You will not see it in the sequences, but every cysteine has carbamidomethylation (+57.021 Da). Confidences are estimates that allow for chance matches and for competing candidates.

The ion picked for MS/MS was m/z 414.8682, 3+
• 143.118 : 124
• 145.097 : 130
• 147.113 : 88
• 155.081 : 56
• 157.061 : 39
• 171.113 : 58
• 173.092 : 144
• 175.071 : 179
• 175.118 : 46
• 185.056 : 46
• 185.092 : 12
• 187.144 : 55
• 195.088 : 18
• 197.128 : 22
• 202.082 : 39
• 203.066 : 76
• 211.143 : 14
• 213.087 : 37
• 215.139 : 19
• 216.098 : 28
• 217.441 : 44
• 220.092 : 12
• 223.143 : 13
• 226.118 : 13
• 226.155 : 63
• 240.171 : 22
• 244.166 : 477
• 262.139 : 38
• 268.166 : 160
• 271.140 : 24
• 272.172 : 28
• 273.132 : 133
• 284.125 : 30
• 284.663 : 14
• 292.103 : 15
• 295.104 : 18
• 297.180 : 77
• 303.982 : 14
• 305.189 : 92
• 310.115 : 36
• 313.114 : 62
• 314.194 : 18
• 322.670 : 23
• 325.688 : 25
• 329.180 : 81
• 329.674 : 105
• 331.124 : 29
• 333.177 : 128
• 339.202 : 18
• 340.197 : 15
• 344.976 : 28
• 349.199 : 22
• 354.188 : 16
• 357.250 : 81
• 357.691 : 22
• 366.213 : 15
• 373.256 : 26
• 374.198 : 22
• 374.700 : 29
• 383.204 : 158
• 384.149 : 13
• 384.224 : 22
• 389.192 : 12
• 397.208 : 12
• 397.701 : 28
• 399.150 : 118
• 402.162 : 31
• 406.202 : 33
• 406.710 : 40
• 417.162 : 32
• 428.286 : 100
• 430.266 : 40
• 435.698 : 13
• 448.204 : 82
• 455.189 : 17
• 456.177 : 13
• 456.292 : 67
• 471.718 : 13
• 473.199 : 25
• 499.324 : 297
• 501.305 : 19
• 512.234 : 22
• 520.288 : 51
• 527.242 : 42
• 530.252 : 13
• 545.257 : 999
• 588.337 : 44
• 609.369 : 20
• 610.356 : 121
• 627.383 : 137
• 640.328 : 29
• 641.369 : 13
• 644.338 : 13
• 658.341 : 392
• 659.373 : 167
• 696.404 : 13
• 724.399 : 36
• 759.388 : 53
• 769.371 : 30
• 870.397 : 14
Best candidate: LSTASDCHVPR, probability 0.90
Theoretical neutral mass: 1241.5823 Da
Explained intensity: 1%
Cleavages seen: 3 of 10
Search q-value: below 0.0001
Protein match: long-chain-fatty-acid--CoA ligase (SLC27A6, A0AAA9SII8)
Location: 254-264
Organism: Bos taurus
Neutral mass: 1241.583 Da
Residues the ladder does not order: L1-A4, S5-V9
Fragment matches: 175.118 -> y1; 272.172 -> y2; 870.397 -> y7; 435.698 -> y7(2+)

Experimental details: In terms of species, the sample is from Bos taurus. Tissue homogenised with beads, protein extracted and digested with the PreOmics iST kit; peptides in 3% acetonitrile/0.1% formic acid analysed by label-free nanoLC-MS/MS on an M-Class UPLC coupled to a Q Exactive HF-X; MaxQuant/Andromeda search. Sample details: material: hypothalamic arcuate nucleus. Digestion: trypsin. The technique used to fragment the peptides was HCD.